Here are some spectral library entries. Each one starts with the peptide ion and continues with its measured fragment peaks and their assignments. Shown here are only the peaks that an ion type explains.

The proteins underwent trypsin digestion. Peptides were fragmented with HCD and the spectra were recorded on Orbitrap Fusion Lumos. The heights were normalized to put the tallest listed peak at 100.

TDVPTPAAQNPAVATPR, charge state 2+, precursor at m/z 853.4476
141.102	11	internal PA-CO
158.092	27	y1-NH3
169.097	21	internal PA
169.133	4	internal VP-CO
171.113	31	internal AV
175.119	13	y1
181.097	15	internal PT-H2O
189.087	11	a2
197.129	6	internal VP
199.108	32	internal PT
200.103	3	internal AQ
217.082	48	b2
240.134	25	internal PAA
243.109	3	internal QN
252.134	5	internal TPA-H2O
255.145	7	y2-NH3
268.165	4	internal PAV
270.145	6	internal TPA
272.172	20	y2
316.151	16	b3
341.182	4	internal TPAA
367.198	10	internal PTPA
368.193	18	internal PAAQ
373.220	14	y3
413.203	6	b4
438.235	4	internal PTPAA
440.251	3	internal PAVAT
444.257	22	y4
482.236	13	internal PAAQN
543.326	8	y5
566.292	4	internal PTPAAQ
596.826	58	y12++
614.362	7	y6
647.351	8	y13++
695.876	6	y14++
711.415	75	y7
825.458	40	y8
953.516	35	y9
1024.552	42	y10
1095.589	18	y11
1192.642	100	y12
1293.689	18	y13
1390.741	36	y14
Match probability: 99%

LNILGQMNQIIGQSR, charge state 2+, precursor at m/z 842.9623
175.118	7	y1
186.087	3	internal GQ
199.180	6	internal IL-CO
200.139	11	a2
211.107	9	b2-NH3
227.175	5	internal IL
228.133	100	b2
243.108	2	internal NQ
245.125	3	y2-NH3
262.150	11	y2
299.170	6	internal LGQ
313.223	3	a3
317.127	2	internal GQM
323.207	3	b3-H2O
324.191	2	b3-NH3
341.217	35	b3
374.148	3	internal QMN
390.208	3	y3
398.239	4	internal NILG
447.230	37	y4
454.300	2	b4
543.288	3	y5-NH3
560.314	25	y5
622.355	2	b6-NH3
639.378	3	b6
673.397	16	y6
753.393	2	b7-NH3
770.420	2	b7
784.430	2	y7-NH3
801.456	10	y7
898.475	4	y8-NH3
915.497	29	y8
995.491	2	b9-NH3
1012.514	3	b9
1029.508	2	y9-NH3
1046.538	30	y9
1157.571	3	y10-NH3
1174.595	16	y10
1214.591	11	y11-NH3
1231.615	82	y11
1327.670	4	y12-NH3
1344.699	28	y12
1457.783	4	y13
1458.783	5	y13 iso1
Match probability: 99%

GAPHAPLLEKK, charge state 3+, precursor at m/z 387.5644
110.071	20	immonium H
129.066	22	b2
129.102	100	y1-H2O
130.086	15	y1-NH3
147.113	22	y1
226.119	2	b3
257.197	4	y2-H2O
258.181	2	y2-NH3
275.208	25	y2
282.181	4	internal APL
306.156	19	internal APH
324.228	5	internal PLL
363.178	2	b4
371.229	3	internal LEK
403.208	2	internal PHAP
404.250	12	y3
406.220	2	a5
419.240	3	internal HAPL
434.215	10	b5
453.271	7	internal PLLE
468.288	6	y8++
516.293	7	internal PHAPL
516.815	3	y9++
517.334	13	y4
531.266	2	b6
581.366	2	internal PLLEK
630.418	3	y5
644.352	3	b7
727.471	16	y6
798.509	8	y7
Match probability: 99%

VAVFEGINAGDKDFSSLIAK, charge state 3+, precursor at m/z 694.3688
171.113	100	b2
200.139	11	y2-H2O
201.123	7	y2-NH3
218.150	54	y2
270.181	29	b3
331.234	11	y3
334.140	19	internal FEG
376.189	9	internal VFE
389.254	6	a4
417.250	6	b4
447.225	11	internal AVFE
531.348	5	y5
618.383	6	y6
626.335	5	y12++
683.354	18	y13++
765.449	9	y7
768.405	41	y15++
823.922	9	y16-H2O++
832.927	36	y16++
880.477	11	y8
906.463	62	y17++
955.995	23	y18++
991.514	15	y19++
1008.571	8	y9
1180.621	20	y11
1251.652	7	y12
1348.683	5	y13-NH3
1365.693	16	y13
Match probability: 99%

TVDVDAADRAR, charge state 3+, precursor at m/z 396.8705
112.087	6	immonium R-NH3
157.108	2	y1-H2O
158.092	6	y1-NH3
173.129	100	a2
175.119	30	y1
183.113	3	b2-H2O
201.123	10	b2
201.632	14	y3++
229.130	2	y2-NH3
246.156	5	y2
330.130	6	internal DVD
330.183	23	y6++
385.230	2	y3-NH3
387.696	4	y7++
401.166	2	internal DVDA
402.254	4	y3
437.231	12	y8++
494.744	21	y9++
500.257	5	y4-NH3
544.278	3	y10++
571.294	6	y5-NH3
642.332	6	y6-NH3
757.359	9	y7-NH3
Match probability: 99%